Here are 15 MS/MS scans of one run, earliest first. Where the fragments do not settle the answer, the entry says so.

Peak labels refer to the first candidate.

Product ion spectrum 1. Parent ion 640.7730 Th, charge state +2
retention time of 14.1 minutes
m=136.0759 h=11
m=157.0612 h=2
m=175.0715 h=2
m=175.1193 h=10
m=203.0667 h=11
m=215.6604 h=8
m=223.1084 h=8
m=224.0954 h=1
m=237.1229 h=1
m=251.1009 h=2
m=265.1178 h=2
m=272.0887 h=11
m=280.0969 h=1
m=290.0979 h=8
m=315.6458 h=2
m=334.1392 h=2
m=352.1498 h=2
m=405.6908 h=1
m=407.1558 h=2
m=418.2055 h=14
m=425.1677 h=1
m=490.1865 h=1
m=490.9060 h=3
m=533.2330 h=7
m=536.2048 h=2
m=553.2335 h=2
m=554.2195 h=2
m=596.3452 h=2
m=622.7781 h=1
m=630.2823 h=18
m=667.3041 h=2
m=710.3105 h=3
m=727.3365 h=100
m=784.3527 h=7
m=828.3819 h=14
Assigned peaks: y1 (175.12) | y3 (418.21) | y4 (533.23) | y5 (630.28) | y5^2 (315.65) | y6 (727.34) | y7 (828.38) | b2 (203.07) | b3 (290.10) | y6-NH3 (710.31) | y7-H2O^2 (405.69) | b3-H2O (272.09) | b5-H2O (536.20) | a2 (175.07) | internal SY-CO (223.11) | internal YT-CO (237.12) | internal SY (251.10) | internal YT (265.12) | internal SYT-H2O (334.14) | internal SYT (352.15) | imm. Y (136.08)
Best match: SDSYTPPDQDR
Conf.: firm, 99%
PTMs: none
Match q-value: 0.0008

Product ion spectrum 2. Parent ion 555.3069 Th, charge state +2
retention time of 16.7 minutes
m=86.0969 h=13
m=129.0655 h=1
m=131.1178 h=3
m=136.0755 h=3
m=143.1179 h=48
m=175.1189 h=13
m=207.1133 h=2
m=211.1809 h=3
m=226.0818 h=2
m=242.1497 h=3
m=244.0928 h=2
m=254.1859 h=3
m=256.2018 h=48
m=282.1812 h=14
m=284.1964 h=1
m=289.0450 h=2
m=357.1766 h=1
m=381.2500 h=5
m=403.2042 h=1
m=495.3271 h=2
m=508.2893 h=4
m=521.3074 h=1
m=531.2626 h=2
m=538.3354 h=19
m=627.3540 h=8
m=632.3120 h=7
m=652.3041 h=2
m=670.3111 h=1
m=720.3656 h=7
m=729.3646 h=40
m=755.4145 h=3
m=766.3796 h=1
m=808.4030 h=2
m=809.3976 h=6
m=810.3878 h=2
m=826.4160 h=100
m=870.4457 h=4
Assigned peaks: y1 (175.12) | y3 (403.20) | y4 (531.26) | y5 (632.31) | y6 (729.36) | y7 (826.42) | b2 (284.20) | b3 (381.25) | y7-H2O (808.40) | y7-NH3 (809.40) | a1 (143.12) | a2 (256.20) | internal PPTQNN (652.30) | imm. L/I (86.10)
Best match: (+57.02)-LLPPTQNNR
Conf.: fair, 70%

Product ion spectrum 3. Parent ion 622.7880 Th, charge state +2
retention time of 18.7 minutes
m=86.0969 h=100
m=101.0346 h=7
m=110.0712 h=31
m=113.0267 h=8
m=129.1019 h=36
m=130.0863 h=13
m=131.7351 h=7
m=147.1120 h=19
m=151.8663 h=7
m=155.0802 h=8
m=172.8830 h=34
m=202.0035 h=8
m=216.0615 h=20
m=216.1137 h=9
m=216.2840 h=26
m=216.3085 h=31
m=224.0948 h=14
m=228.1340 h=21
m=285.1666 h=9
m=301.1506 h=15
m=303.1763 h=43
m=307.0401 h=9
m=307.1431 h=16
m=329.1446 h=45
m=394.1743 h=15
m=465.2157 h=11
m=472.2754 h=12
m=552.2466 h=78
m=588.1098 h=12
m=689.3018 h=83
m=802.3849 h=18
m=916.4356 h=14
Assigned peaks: y1 (147.11) | y2 (307.14) | y3 (394.17) | y4 (465.22) | y5 (552.25) | y6 (689.30) | y7 (802.38) | y8 (916.44) | b1 (101.03) | b2 (216.06) | b3 (329.14) | y1-H2O (129.10) | y1-NH3 (130.09) | a3 (301.15) | internal LN (228.13) | imm. L/I (86.10) | imm. H (110.07)
Best match: (+43.01)-GDLNIHSASC(+57.02)K
Conf.: good, 90%
PTMs: carbamylation on the N-terminus and carbamidomethylation on C10
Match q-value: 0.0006

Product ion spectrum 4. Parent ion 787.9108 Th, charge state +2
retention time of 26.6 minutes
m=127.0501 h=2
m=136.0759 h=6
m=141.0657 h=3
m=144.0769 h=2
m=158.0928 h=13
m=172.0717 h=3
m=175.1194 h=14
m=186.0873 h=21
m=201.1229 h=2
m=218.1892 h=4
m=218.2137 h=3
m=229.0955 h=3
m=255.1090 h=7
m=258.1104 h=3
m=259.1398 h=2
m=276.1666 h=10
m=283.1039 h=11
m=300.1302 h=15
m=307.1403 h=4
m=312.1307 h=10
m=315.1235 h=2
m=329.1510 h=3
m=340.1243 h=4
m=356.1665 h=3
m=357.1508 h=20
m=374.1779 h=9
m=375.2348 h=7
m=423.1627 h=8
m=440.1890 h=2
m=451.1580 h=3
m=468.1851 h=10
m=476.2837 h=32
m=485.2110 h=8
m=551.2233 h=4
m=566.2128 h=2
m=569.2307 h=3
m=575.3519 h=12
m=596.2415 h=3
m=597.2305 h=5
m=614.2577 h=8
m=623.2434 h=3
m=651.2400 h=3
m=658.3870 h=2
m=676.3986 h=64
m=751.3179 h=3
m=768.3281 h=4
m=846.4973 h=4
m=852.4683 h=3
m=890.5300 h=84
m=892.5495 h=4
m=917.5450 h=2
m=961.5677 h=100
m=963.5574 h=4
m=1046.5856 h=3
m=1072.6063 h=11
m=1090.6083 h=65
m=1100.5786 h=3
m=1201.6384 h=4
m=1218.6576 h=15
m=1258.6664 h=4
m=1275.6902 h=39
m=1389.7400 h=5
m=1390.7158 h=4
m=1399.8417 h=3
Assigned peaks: y1 (175.12) | y2 (276.17) | y3 (375.23) | y4 (476.28) | y5 (575.35) | y6 (676.40) | y8 (890.53) | y9 (961.57) | y10 (1090.61) | y11 (1218.66) | y12 (1275.69) | y13 (1389.74) | b2 (186.09) | b3 (300.13) | b4 (357.15) | b5 (485.21) | b6 (614.26) | y2-NH3 (259.14) | y6-H2O (658.39) | y10-H2O (1072.61) | y11-NH3 (1201.64) | y12-NH3 (1258.67) | b3-NH3 (283.10) | b4-NH3 (340.12) | b5-NH3 (468.19) | b6-H2O (596.24) | b6-NH3 (597.23) | b8-H2O (768.33) | a2 (158.09) | internal GN-CO (144.08) | internal GN (172.07) | internal TV (201.12) | internal QE (258.11)
Best match: (+57.02)-AGNGQEATITVTVTR
Conf.: tentative, 60%

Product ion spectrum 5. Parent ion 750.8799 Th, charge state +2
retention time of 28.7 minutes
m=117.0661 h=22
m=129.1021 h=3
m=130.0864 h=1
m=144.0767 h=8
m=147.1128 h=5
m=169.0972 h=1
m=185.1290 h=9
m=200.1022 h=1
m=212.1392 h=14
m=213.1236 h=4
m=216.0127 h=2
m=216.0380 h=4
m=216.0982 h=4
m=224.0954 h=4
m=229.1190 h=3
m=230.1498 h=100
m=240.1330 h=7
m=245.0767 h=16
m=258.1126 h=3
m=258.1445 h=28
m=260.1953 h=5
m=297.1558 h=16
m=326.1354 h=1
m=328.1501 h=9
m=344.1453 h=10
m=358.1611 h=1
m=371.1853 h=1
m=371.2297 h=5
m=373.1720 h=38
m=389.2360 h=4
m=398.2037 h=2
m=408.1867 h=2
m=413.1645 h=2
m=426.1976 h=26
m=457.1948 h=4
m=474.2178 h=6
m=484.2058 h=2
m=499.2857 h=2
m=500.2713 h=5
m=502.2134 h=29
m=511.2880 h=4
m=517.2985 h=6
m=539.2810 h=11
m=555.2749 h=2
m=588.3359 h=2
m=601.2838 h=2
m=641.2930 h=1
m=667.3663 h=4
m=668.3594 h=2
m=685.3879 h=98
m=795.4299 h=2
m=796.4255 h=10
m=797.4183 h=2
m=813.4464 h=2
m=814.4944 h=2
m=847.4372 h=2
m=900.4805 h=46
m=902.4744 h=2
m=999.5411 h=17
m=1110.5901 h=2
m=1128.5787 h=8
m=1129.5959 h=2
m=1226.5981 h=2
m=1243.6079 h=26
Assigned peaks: y1 (147.11) | y2 (260.20) | y3 (389.24) | y4 (517.30) | y5 (588.34) | y6 (685.39) | y7 (813.45) | y8 (900.48) | y9 (999.54) | y9^2 (500.27) | y10 (1128.58) | y11 (1243.61) | b2 (258.14) | b3 (373.17) | b4 (502.21) | b5 (601.28) | y1-H2O (129.10) | y1-NH3 (130.09) | y3-H2O (371.23) | y4-H2O (499.29) | y6-NH3 (668.36) | y7-H2O (795.43) | y7-NH3 (796.43) | y10-H2O (1110.59) | y11-NH3 (1226.60) | b2-H2O (240.13) | b4-H2O (484.21) | a1 (117.07) | a2 (230.15) | a4 (474.22) | internal PA (169.10) | internal AQ (200.10) | internal SQ (216.10) | internal LD (229.12) | internal DE (245.08) | internal QPA (297.16) | internal DEV-H2O (326.14) | internal DEV (344.15) | internal LDE (358.16) | internal PAQE (426.20) | internal PAQEL (539.28)
Best match: (+57.02)-SLDEVSQPAQELK
Conf.: fair, 70%

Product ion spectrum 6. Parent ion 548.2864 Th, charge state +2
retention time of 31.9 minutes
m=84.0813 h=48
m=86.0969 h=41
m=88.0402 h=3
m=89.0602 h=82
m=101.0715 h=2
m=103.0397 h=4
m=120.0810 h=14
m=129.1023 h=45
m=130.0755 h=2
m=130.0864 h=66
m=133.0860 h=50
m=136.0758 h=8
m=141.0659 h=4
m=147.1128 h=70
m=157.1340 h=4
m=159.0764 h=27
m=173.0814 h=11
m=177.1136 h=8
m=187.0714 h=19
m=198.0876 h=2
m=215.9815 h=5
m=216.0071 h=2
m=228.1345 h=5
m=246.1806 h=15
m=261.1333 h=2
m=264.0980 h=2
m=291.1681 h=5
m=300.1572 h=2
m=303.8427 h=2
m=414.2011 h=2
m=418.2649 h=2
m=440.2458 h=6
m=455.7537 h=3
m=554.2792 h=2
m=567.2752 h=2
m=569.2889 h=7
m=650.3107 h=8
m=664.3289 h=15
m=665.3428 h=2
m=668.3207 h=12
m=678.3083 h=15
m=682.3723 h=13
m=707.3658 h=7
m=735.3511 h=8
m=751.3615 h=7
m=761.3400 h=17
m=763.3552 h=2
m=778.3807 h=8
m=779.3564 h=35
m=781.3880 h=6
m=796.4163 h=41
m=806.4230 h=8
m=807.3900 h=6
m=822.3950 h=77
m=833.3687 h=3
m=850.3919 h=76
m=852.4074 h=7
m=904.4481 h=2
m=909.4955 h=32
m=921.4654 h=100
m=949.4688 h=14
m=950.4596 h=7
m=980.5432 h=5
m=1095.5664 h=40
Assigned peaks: y1 (147.11) | y2 (246.18) | y4 (418.26) | y5 (569.29) | y6 (682.37) | y7 (796.42) | y8 (909.50) | y9 (980.54) | b2 (187.07) | b3 (300.16) | b4 (414.20) | b6 (678.31) | b7 (779.36) | b8 (850.39) | b9 (949.47) | y1-H2O (129.10) | y1-NH3 (130.09) | y6-NH3 (665.34) | b7-H2O (761.34) | b8-NH3 (833.37) | a1 (88.04) | a2 (159.08) | a6 (650.31) | a7 (751.36) | a8 (822.40) | a9 (921.47) | precursor (1095.57) | internal LN (228.13) | imm. K-NH3 (84.08) | imm. L/I (86.10)
Best match: DALNIETAVK, carrying a sodium ion in place of a proton (+21.982 Da) at an undetermined site
Conf.: good, 90%

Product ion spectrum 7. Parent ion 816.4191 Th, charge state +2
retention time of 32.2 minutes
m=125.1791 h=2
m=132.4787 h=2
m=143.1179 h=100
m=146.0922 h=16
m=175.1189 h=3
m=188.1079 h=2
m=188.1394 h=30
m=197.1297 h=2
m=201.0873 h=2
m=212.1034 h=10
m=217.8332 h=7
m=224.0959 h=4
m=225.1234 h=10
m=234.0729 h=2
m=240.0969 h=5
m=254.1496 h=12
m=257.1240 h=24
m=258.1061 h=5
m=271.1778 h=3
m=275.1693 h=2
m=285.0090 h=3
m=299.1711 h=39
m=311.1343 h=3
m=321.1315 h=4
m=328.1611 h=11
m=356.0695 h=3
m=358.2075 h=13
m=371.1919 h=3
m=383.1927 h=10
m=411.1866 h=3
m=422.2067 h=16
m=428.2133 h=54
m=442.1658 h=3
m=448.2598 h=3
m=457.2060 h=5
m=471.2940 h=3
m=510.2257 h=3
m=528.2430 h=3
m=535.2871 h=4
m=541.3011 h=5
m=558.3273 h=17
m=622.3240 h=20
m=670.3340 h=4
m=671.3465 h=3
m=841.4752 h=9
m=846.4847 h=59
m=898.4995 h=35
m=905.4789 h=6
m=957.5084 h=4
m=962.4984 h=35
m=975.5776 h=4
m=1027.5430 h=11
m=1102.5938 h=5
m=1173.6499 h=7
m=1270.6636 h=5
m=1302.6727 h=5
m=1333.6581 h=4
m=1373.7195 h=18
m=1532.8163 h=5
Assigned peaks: y2 (275.17) | y3 (422.21) | y4 (535.29) | y5 (622.32) | y8 (905.48) | y9 (962.50) | y12 (1333.66) | b2 (299.17) | b3 (428.21) | b4 (541.30) | b5 (670.33) | y3-CH4SO (358.21) | y4-CH4SO (471.29) | y5-CH4SO (558.33) | y8-CH4SO (841.48) | y9-CH4SO (898.50) | y10-CH4SO (1027.54) | b3-NH3 (411.19) | a1 (143.12) | a2 (271.18) | internal QE-H2O (240.10) | internal QE (258.11) | internal QEL (371.19)
Best match: (+57.02)-LQELEGPSVSIM(+15.99)QK
Conf.: fair, 75%

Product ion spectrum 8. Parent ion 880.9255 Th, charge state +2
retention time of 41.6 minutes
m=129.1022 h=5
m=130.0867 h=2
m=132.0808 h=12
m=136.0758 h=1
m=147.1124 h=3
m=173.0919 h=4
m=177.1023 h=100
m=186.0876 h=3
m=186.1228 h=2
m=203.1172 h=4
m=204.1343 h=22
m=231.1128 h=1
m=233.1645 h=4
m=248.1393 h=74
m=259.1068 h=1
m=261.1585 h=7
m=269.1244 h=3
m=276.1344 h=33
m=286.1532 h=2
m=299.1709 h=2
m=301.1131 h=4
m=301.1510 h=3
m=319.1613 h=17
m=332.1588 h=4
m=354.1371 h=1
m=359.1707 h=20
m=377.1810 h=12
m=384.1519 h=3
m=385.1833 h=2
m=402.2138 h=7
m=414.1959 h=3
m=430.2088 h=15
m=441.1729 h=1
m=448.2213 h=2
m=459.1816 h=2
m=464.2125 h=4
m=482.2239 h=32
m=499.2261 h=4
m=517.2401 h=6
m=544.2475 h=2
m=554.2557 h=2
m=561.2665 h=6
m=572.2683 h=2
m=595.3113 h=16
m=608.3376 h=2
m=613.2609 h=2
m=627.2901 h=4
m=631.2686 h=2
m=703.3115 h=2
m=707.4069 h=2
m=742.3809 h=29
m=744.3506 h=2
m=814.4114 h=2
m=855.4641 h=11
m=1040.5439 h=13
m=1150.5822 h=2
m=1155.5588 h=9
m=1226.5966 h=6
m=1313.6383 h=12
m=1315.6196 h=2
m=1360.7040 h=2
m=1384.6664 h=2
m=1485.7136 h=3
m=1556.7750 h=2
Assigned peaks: y1 (147.11) | y2 (204.13) | y3 (319.16) | y4 (482.22) | y5 (595.31) | y6 (742.38) | y7 (855.46) | y9 (1040.54) | y10 (1155.56) | y11 (1226.60) | y12 (1313.64) | y13 (1384.67) | y14 (1485.71) | y15 (1556.78) | b2 (276.13) | b3 (377.18) | b4 (448.22) | y1-H2O (129.10) | y1-NH3 (130.09) | y2-H2O (186.12) | y3-H2O (301.15) | y4-H2O (464.21) | b3-H2O (359.17) | b4-H2O (430.21) | b5-H2O (517.24) | b7-H2O (703.31) | a1 (177.10) | a2 (248.14) | internal AT (173.09) | internal GQ (186.09) | internal IF-CO (233.16) | internal IF (261.16) | internal GQI (299.17) | internal DGQ (301.11) | internal DGQI (414.20) | imm. Y (136.08)
Best match: (+57.02)-FATASADGQIFIYDGK
Conf.: fair, 80%

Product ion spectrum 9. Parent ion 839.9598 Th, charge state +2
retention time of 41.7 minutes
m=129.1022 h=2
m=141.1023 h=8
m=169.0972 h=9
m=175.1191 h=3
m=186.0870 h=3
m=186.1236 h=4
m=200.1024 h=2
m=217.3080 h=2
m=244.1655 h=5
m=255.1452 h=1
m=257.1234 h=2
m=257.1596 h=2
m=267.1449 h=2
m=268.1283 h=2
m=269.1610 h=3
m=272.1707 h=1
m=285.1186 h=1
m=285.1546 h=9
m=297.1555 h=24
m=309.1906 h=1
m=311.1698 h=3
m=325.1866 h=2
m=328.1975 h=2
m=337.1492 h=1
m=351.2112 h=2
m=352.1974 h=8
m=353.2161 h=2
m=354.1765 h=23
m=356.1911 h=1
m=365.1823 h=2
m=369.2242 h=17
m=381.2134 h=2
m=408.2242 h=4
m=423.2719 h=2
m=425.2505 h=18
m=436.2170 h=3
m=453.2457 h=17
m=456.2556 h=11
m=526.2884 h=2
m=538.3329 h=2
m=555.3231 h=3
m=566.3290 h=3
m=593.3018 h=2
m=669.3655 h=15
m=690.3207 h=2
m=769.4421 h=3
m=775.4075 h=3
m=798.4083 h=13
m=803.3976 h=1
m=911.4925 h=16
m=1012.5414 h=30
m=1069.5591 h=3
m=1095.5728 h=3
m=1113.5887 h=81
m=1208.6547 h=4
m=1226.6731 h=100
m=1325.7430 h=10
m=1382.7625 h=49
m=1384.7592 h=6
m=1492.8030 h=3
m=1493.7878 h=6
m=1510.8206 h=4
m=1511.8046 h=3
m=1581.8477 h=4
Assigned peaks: y1 (175.12) | y2 (272.17) | y3 (369.22) | y4 (456.26) | y5 (555.32) | y6 (669.37) | y7 (798.41) | y8 (911.49) | y9 (1012.54) | y10 (1113.59) | y11 (1226.67) | y12 (1325.74) | y13 (1382.76) | y14 (1510.82) | y15 (1581.85) | b2 (169.10) | b3 (297.16) | b4 (354.18) | b5 (453.25) | b6 (566.33) | y2-NH3 (255.15) | y3-H2O (351.21) | y3-NH3 (352.20) | y10-H2O (1095.57) | y11-H2O (1208.65) | y14-H2O (1492.80) | y14-NH3 (1493.79) | b4-NH3 (337.15) | b5-NH3 (436.22) | a2 (141.10) | a3 (269.16) | a5 (425.25) | a6 (538.33) | internal QG (186.09) | internal AQ (200.10) | internal AQG (257.12) | internal QGV (285.15) | internal AQGV (356.19) | internal VSPP (381.21)
Best match: PAQGVITTLENVSPPR
Conf.: firm, 99%
PTMs: none
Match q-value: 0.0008

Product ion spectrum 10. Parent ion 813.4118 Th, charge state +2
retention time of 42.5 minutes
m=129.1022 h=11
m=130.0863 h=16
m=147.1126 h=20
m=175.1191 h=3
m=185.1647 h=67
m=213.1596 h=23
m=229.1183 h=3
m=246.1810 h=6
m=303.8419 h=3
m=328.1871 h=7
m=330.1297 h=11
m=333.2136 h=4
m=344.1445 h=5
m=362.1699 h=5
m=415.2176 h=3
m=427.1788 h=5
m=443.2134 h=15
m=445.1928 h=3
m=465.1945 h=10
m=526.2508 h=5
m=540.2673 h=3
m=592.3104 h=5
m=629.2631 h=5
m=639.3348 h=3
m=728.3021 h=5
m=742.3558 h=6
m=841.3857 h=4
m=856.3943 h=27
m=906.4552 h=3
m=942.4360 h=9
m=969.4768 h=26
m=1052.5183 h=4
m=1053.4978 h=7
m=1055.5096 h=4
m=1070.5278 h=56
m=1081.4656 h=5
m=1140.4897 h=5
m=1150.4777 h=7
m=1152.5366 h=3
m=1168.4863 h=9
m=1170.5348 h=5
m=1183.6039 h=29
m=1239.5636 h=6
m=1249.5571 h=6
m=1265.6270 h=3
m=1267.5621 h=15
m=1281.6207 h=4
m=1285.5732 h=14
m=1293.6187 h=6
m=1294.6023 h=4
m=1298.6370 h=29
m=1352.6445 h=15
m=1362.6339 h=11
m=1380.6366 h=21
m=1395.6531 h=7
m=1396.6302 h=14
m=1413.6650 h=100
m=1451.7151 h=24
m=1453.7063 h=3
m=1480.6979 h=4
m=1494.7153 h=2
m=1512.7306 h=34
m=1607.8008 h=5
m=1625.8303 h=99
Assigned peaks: nothing assigned
Best match: unidentified

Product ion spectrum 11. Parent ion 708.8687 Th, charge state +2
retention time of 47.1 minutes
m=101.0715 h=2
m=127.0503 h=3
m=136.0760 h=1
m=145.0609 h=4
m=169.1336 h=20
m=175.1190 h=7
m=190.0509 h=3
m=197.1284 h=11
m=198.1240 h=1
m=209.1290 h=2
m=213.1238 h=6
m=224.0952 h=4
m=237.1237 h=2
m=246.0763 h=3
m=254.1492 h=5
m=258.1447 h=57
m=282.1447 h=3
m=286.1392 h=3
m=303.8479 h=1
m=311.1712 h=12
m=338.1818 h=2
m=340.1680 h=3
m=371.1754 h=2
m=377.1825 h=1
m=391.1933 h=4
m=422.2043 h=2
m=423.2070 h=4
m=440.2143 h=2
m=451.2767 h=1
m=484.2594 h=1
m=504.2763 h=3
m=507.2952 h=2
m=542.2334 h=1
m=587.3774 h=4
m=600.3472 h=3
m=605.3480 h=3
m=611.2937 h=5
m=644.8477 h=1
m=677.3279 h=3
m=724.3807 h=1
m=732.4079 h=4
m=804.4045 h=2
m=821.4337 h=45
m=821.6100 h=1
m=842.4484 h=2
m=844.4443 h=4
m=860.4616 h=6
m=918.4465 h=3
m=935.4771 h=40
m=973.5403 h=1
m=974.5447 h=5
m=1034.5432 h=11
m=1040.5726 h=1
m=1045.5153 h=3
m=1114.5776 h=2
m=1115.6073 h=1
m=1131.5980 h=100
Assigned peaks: y1 (175.12) | y2 (338.18) | y4 (611.29) | y5 (724.38) | y6 (821.43) | y7 (935.48) | y8 (1034.54) | y9 (1131.60) | b2 (286.14) | y6-NH3 (804.40) | y7-NH3 (918.45) | y9-NH3 (1114.58) | a1 (145.06) | a2 (258.14) | internal PV-CO (169.13) | internal PV (197.13) | internal PVN (311.17) | internal PLC(+57.02) (371.18) | internal PLC(+57.02)I (484.26) | imm. Y (136.08)
Best match: (+57.02)-DIPVNPLC(+57.02)IYR
Conf.: fair, 70%

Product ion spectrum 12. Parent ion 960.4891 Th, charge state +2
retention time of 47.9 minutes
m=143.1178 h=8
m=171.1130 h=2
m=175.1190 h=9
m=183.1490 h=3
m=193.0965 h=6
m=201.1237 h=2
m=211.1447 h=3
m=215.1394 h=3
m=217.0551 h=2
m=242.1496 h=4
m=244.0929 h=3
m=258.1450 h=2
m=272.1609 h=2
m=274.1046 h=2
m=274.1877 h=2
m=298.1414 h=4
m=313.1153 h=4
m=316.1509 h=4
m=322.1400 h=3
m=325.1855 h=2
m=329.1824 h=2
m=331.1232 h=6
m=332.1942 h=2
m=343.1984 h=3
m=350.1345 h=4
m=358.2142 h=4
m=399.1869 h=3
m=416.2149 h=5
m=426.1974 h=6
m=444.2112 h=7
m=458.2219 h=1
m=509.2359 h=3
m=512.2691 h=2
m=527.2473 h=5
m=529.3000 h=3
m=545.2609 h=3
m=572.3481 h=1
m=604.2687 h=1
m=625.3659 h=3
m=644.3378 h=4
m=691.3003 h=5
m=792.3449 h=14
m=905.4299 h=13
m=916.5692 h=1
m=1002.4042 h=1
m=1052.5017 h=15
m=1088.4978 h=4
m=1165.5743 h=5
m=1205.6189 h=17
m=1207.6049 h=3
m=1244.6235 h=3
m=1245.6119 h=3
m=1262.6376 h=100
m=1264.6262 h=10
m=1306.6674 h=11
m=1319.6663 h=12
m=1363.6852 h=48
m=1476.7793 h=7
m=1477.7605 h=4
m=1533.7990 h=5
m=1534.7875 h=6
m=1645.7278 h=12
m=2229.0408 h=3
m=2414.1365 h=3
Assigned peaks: y1 (175.12) | y4 (604.27) | y5 (691.30) | y6 (792.34) | y7 (905.43) | y8 (1052.50) | y9 (1165.57) | y10 (1262.64) | y11 (1363.69) | y12 (1476.78) | y13 (1533.80) | b2 (201.12) | b3 (316.15) | b5 (444.21) | y10-H2O (1244.62) | y10-NH3 (1245.61) | b3-H2O (298.14) | b5-H2O (426.20) | a5 (416.21) | internal GI-CO (143.12) | internal GI (171.11) | internal PL-CO (183.15) | internal PL (211.14) | internal IT (215.14) | internal AGI (242.15) | internal DAG (244.09) | internal GIT (272.16) | internal SDA (274.10) | internal SDAG (331.12) | internal AGIT (343.20) | internal PLF (358.21) | internal PLFLT (572.35)
Best match: LSDAGITPLFLTSQE(+57.02)DR
Conf.: tentative, 45%
Not ruled out: LSDAGITPLFLTSQED(+57.02)R - speculative, 30%
The site of the modification is ambiguous.

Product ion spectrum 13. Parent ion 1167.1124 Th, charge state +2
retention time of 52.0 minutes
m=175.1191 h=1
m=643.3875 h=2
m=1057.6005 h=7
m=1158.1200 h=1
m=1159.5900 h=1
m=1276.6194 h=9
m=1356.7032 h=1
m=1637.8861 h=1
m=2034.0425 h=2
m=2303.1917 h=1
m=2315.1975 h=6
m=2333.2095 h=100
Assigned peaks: nothing assigned
Best match: unknown

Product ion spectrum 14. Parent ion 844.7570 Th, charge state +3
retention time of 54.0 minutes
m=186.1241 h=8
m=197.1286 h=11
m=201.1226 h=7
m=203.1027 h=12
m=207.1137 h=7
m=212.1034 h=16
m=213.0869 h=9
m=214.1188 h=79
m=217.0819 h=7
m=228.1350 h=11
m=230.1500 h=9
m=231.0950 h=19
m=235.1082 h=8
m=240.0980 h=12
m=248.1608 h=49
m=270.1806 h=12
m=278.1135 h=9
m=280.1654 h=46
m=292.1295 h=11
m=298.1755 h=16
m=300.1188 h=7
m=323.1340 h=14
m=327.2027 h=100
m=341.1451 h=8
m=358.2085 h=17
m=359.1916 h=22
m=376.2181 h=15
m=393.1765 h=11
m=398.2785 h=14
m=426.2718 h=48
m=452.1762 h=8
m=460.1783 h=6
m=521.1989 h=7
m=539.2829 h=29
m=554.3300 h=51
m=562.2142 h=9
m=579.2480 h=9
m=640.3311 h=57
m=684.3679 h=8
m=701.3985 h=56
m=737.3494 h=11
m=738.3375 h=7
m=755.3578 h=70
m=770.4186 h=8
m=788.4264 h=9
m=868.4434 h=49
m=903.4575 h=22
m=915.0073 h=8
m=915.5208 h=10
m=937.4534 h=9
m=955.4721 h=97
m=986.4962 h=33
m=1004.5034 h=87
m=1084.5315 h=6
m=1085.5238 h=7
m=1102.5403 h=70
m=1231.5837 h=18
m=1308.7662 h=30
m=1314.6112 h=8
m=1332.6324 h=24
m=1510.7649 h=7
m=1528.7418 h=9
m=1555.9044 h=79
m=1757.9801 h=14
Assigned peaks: y2 (248.16) | y3 (376.22) | y4 (539.28) | y5 (640.33) | y6 (755.36) | y7 (868.44) | y8 (955.47) | y9 (1102.54) | y10 (1231.58) | y11 (1332.63) | y13 (1528.74) | b2 (214.12) | b3 (327.20) | b4 (426.27) | b5 (554.33) | b6 (701.40) | b7 (788.43) | b8 (903.46) | b9 (1004.50) | y2-H2O (230.15) | y3-H2O (358.21) | y3-NH3 (359.19) | y6-H2O (737.35) | y6-NH3 (738.34) | y9-NH3 (1085.52) | y11-H2O (1314.61) | b6-NH3 (684.37) | b7-H2O (770.42) | b9-H2O (986.50) | b10-NH3 (1084.53) | a2 (186.12) | a4 (398.28) | internal PV (197.13) | internal VT (201.12) | internal FS-CO (207.11) | internal DT (217.08) | internal VQ (228.14) | internal FS (235.11) | internal GLV (270.18) | internal TPV-H2O (280.17) | internal YQ (292.13) | internal TPV (298.18) | internal TYQ (393.18)
Best match: (+57.02)-VGLVQFSDTPVTEFSLDTYQTK
Conf.: fair, 75%

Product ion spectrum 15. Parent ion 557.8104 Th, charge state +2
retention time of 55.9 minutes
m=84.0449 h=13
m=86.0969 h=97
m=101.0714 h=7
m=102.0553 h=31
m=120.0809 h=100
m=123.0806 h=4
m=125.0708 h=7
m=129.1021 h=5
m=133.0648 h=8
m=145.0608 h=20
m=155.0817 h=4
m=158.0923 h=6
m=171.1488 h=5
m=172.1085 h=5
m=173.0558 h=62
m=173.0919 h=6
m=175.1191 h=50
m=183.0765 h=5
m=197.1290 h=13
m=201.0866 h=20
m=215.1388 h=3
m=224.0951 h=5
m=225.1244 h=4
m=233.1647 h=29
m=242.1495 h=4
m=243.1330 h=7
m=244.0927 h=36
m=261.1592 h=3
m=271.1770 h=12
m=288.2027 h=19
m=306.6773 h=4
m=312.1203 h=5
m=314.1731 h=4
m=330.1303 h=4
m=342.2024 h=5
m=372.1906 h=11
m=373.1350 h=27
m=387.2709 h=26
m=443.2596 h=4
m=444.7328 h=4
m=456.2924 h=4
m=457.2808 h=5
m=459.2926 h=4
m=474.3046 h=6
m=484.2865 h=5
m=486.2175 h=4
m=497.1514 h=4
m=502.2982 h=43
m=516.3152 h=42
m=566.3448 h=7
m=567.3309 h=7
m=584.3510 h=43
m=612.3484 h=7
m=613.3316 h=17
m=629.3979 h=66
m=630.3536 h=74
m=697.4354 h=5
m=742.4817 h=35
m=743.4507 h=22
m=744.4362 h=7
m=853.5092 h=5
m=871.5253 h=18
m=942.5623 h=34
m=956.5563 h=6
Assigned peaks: y1 (175.12) | y2 (288.20) | y3 (387.27) | y4 (516.32) | y5 (629.40) | y6 (742.48) | y7 (871.53) | y8 (942.56) | b1 (173.06) | b2 (244.09) | b3 (373.14) | b4 (486.22) | y1-NH3 (158.09) | y2-NH3 (271.18) | y7-H2O (853.51) | a1 (145.06) | internal AE-CO (173.09) | internal AE-H2O (183.08) | internal AE (201.09) | internal EI-CO (215.14) | internal EI-H2O (225.12) | internal EI (243.13) | internal AEI (314.17) | internal LEV (342.20) | imm. E-H2O (84.04) | imm. L/I (86.10) | imm. E (102.06)
Best match: (+43.01)-EAEILEVLR
Conf.: good, 90%
PTMs: carbamylation on the N-terminus
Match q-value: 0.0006

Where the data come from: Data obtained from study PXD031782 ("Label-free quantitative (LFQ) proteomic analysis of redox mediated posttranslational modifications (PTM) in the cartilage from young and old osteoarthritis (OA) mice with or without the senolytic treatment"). The sample under study is from Mus musculus. The study asks whether intra-articular senolytic treatment (UBX0101, a p53/MDM2 interaction inhibitor) changes oxidative post-translational modifications (advanced glycation and lipoxidation end products) and protein abundance in knee joint cartilage of young and aged mice with surgically induced osteoarthritis. Young (10 week) and aged (19 month) male mice received anterior cruciate ligament transection and then vehicle or UBX0101 injections, and cartilage proteins were analysed by label-free proteomics. Sample details: strain: C57BL/6; material: knee joint cartilage; health: osteoarthritis (anterior cruciate ligament transection). Enzymatic digestion was performed using trypsin. Run on Q Exactive HF.